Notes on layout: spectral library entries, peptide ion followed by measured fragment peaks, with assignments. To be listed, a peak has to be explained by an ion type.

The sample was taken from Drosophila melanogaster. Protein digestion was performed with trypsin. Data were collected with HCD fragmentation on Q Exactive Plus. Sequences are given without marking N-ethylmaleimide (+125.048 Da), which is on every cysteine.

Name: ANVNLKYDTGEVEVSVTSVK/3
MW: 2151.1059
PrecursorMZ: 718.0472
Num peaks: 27
169.061 15 b2-17
183.113 8 int. VT-18
186.088 62 b2
201.123 17 int. VT
214.119 9 int. NV
229.119 21 int. EV
285.156 18 b3
333.213 15 y3
434.261 28 y4
495.255 9 b5-17
512.284 15 b5
533.328 16 y5
603.293 15 b11^2
620.362 87 y6
652.828 8 b12^2
820.925 11 y15^2
830.465 11 y8-18
848.472 100 y8
918.468 9 b8
934.485 11 y17^2
934.988 18 y17^2 isotope
947.542 36 y9
984.020 14 y18^2
1019.513 9 b9
1020.508 12 b9 isotope
1188.556 10 b11-17
1205.579 53 b11
Reliability: fairly high, 90%

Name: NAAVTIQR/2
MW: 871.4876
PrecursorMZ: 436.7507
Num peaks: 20
72.082 30 immonium V
74.061 8 immonium T
84.045 11 immonium Q-17
86.097 100 immonium L/I
87.056 11 a1
101.072 8 immonium Q
143.118 14 int. AV-28
158.093 47 a2
171.113 8 int. AV
175.119 30 y1
186.088 51 b2
229.130 8 a3
240.098 7 b3-17
257.125 27 b3
338.184 5 b4-18
416.262 9 y3
427.747 4 p-18^2
517.309 32 y4
616.378 36 y5
687.415 40 y6
Reliability: high, 99%

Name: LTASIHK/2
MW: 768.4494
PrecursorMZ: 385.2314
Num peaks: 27
74.061 7 immonium T
84.081 18 immonium K-17
86.097 100 immonium L/I
110.072 13 immonium H
129.102 14 y1-18
130.087 5 y1-17
147.113 7 y1
173.092 3 int. TA
187.144 26 a2
197.129 6 b2-18
215.139 16 b2
251.150 2 int. IH
266.161 6 y2-18
268.166 2 b3-18
278.166 3 y5^2
284.172 9 y2
312.178 2 b6^2
328.690 7 y6^2
338.183 2 int. SIH
376.227 3 p-18^2
397.255 2 y3
409.220 5 int. ASIH
484.287 5 y4
537.316 3 y5-18
555.325 26 y5
638.363 3 y6-18
656.373 17 y6
Reliability: high, 99%

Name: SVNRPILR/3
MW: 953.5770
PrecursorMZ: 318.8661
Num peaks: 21
70.066 9 immonium P
72.082 21 immonium V
86.097 24 immonium L/I
87.056 9 immonium N
112.087 2 immonium R-17
158.093 2 y1-17
159.113 70 a2
175.119 11 y1
187.108 7 b2
249.674 2 y4^2
271.151 4 int. NR
271.177 1 y2-17
288.204 3 y2
327.725 3 y5^2
370.222 1 int. VNR
376.233 8 y6-17^2
384.746 100 y6^2
401.287 1 y3
434.280 21 y7^2
481.288 2 int. NRPI
498.340 10 y4
Reliability: high, 99%